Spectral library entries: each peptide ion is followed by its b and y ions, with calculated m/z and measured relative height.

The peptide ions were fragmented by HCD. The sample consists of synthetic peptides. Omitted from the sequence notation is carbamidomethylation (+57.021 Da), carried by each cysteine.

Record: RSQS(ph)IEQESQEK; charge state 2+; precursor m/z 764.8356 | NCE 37
```
> 1038.425 | 44 b8
> 909.383 | 37 b7
> 781.324 | 61 b6
> 748.347 | 36 y6
> 491.246 | 96 y4
> 276.155 | 100 y2
> 147.113 | 96 y1
```

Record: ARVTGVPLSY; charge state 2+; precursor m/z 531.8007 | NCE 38
```
> 881.520 | 5 b9
> 794.488 | 19 b8
> 681.404 | 4 b7
> 584.352 | 100 b6
> 485.283 | 22 b5
> 479.250 | 7 y4
> 441.264 | 2 b9++
> 428.262 | 1 b4
> 382.197 | 1 y3
> 341.206 | 5 b7++
> 327.214 | 5 b3
> 292.679 | 2 b6++
> 269.113 | 42 y2
> 228.146 | 3 b2
> 182.081 | 61 y1
```

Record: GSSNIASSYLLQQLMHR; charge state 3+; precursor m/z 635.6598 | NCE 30
```
> 1446.752 | 3 y12
> 1375.715 | 7 y11
> 1288.683 | 11 y10
> 1201.651 | 9 y9
> 1038.588 | 20 y8
> 925.504 | 34 y7
> 924.475 | 8 y16++
> 880.959 | 8 y15++
> 837.443 | 8 y14++
> 812.420 | 34 y6
> 780.422 | 19 y13++
> 723.880 | 100 y12++
> 688.361 | 40 y11++
> 684.361 | 21 y5
> 644.845 | 13 y10++
> 601.329 | 8 y9++
> 556.302 | 14 y4
> 519.797 | 8 y8++
> 463.255 | 2 y7++
> 459.220 | 5 b5
> 443.218 | 16 y3
> 346.136 | 6 b4
> 312.178 | 14 y2
> 175.119 | 17 y1
> 145.061 | 9 b2
```

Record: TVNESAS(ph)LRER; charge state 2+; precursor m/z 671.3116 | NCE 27
```
> 1167.504 | 12 b10
> 1141.500 | 54 y9
> 1027.457 | 20 y8
> 898.414 | 31 y7
> 811.382 | 25 y6
> 740.345 | 33 y5
> 573.347 | 35 y4
> 571.253 | 98 y9++
> 460.263 | 20 y3
> 449.711 | 14 y7++
> 444.209 | 20 b4
> 315.166 | 44 b3
> 304.162 | 17 y2
> 201.123 | 100 b2
> 175.119 | 38 y1
```

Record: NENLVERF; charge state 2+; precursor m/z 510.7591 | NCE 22
```
> 906.468 | 4 y7
> 855.432 | 5 b7
> 777.425 | 100 y6
> 699.331 | 3 b6
> 663.382 | 31 y5
> 570.288 | 9 b5
> 550.298 | 66 y4
> 471.220 | 27 b4
> 453.738 | 6 y7++
> 451.230 | 40 y3
> 428.220 | 16 b7++
> 389.216 | 2 y6++
> 358.136 | 22 b3
> 322.187 | 12 y2
> 244.093 | 65 b2
> 166.086 | 13 y1
```

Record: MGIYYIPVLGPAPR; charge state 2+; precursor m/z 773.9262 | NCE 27
```
> 1245.699 | 12 y11
> 1082.636 | 19 y10
> 919.572 | 18 y9
> 806.488 | 100 y8
> 741.364 | 7 b6
> 709.436 | 1 y7
> 628.280 | 15 b5
> 497.283 | 5 y5
> 465.217 | 6 b4
> 403.748 | 1 y8++
> 302.153 | 12 b3
> 189.069 | 4 b2
```

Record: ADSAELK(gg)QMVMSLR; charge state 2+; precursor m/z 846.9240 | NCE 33
```
> 1419.745 | 4 y11
> 1348.708 | 22 y10
> 1219.665 | 46 y9
> 1187.573 | 3 b10
> 1106.581 | 82 y8
> 864.443 | 100 y7
> 829.405 | 10 b7
> 736.384 | 52 y6
> 610.336 | 9 y9++
> 605.344 | 30 y5
> 587.267 | 8 b6
> 553.794 | 4 y8++
> 506.276 | 40 y4
> 474.183 | 21 b5
> 375.235 | 28 y3
> 345.140 | 10 b4
> 288.203 | 7 y2
> 274.103 | 16 b3
> 187.071 | 6 b2
> 175.119 | 16 y1
```

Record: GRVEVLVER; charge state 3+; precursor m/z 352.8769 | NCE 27
```
> 654.393 | 14 b6
> 615.382 | 4 y5
> 541.309 | 67 b5
> 516.314 | 39 y4
> 442.241 | 81 b4
> 403.230 | 100 y3
> 313.198 | 6 b3
> 304.162 | 33 y2
> 258.661 | 3 y4++
> 221.624 | 2 b4++
> 214.130 | 6 b2
> 202.119 | 3 y3++
> 175.119 | 24 y1
```

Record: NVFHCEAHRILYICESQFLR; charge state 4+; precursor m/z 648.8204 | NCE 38
```
> 1052.519 | 11 y8
> 1048.014 | 11 y16++
> 939.435 | 54 y7
> 903.478 | 4 y14++
> 867.959 | 4 y13++
> 827.420 | 13 b13++
> 779.405 | 70 y6
> 770.878 | 69 b12++
> 689.346 | 86 b11++
> 664.837 | 12 y10++
> 650.362 | 100 y5
> 632.804 | 61 b10++
> 576.262 | 71 b9++
> 563.330 | 37 y4
> 498.246 | 14 b4
> 435.271 | 52 y3
> 361.187 | 13 b3
> 288.203 | 20 y2
> 214.119 | 31 b2
> 175.119 | 73 y1
```

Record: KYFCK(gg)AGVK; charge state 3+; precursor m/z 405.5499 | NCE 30
```
> 923.477 | 5 y7
> 912.440 | 5 b6
> 776.408 | 13 y6
> 616.378 | 9 y5
> 599.265 | 22 b4
> 439.234 | 19 b3
> 374.240 | 100 y4
> 303.203 | 58 y3
> 292.166 | 11 b2
> 246.181 | 12 y2
> 147.113 | 69 y1
```

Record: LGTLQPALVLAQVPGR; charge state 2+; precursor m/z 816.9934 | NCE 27
```
> 1248.742 | 10 y12
> 1120.684 | 100 y11
> 1023.631 | 4 y10
> 952.594 | 5 y9
> 893.545 | 2 b9
> 839.510 | 11 y8
> 794.477 | 2 b8
> 740.441 | 13 y7
> 681.393 | 2 b7
> 627.357 | 9 y6
> 624.875 | 2 y12++
> 560.846 | 5 y11++
> 556.320 | 4 y5
> 513.303 | 15 b5
> 428.262 | 4 y4
> 385.245 | 7 b4
> 329.193 | 17 y3
> 272.160 | 13 b3
```

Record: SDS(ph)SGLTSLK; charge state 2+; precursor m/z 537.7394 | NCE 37
```
> 872.412 | 9 y8
> 705.414 | 47 y7
> 618.382 | 100 y6
> 561.361 | 52 y5
> 448.277 | 88 y4
> 370.065 | 6 b3
> 353.211 | 3 y7++
> 347.229 | 66 y3
> 281.184 | 4 y5++
> 260.197 | 38 y2
> 203.066 | 57 b2
> 147.113 | 73 y1
```

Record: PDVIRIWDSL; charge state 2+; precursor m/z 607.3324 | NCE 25
```
> 1116.605 | 67 y9
> 1082.563 | 42 b9
> 1001.578 | 83 y8
> 995.531 | 83 b8
> 902.509 | 67 y7
> 880.504 | 58 b7
> 789.425 | 42 y6
> 694.425 | 50 b6
> 581.341 | 33 b5
> 541.785 | 83 b9++
> 520.240 | 17 y4
> 498.269 | 100 b8++
> 440.756 | 25 b7++
> 334.161 | 25 y3
> 312.155 | 67 b3
> 219.134 | 92 y2
> 213.087 | 75 b2
> 132.102 | 50 y1
```